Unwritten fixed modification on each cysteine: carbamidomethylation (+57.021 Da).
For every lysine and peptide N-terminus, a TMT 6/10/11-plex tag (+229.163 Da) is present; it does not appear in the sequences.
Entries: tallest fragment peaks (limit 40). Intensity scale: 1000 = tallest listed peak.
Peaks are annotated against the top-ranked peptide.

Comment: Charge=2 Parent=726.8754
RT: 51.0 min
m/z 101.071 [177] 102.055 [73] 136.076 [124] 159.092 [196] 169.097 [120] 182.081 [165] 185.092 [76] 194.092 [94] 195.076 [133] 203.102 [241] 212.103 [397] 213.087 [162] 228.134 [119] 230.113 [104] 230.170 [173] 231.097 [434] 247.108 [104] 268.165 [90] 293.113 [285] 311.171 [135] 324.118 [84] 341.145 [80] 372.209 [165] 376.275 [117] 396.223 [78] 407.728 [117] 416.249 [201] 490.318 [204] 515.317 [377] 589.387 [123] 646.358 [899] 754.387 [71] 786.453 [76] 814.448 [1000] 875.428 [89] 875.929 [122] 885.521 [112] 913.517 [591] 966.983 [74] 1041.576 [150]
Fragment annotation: {"y1": 182.081, "b1": 416.249, "b2": 515.317, "b3": 646.358, "b5": 814.448, "b6": 913.517, "b7": 1041.576, "y2-H2O": 293.113, "a5": 786.453, "a6": 885.521, "internal-PA": 169.097, "internal-TE-CO": 203.102, "internal-QT-H2O": 212.103, "internal-TE-H2O": 213.087, "internal-VQ": 228.134, "internal-QT": 230.113, "internal-TE": 231.097, "internal-PAV": 268.165, "internal-PAVQ": 396.223, "imm Q": 101.071, "imm E": 102.055, "imm Y": 136.076, "imm W": 159.092, "intact tag": 230.170}
Matches:
1. WVMPAVQTEY (prob. 99%)
Modifications: only the fixed ones | Elemental formula: C65[13C]4H102N13[15N]O18S | Theoretical neutral mass: 1451.7322 Da | Error: +2.8 ppm | Matched intensity: 78% | Bond coverage: 7 of 9 | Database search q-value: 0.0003 | Protein's organism: Oceanidesulfovibrio marinus | Peptide ends: one end was not made by the enzyme | Residues the ladder does not order: P4-A5, T8-E9

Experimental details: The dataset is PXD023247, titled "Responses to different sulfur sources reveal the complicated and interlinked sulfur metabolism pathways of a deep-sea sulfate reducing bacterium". Source organism: Oceanidesulfovibrio marinus. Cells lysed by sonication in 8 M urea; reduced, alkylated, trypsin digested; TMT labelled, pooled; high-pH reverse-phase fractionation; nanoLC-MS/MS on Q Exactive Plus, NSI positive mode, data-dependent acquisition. Sample details: run type: fraction series; strain: CS1; material: cells. Digestion enzyme: trypsin. Instrument: Q Exactive Plus (fragmentation by HCD).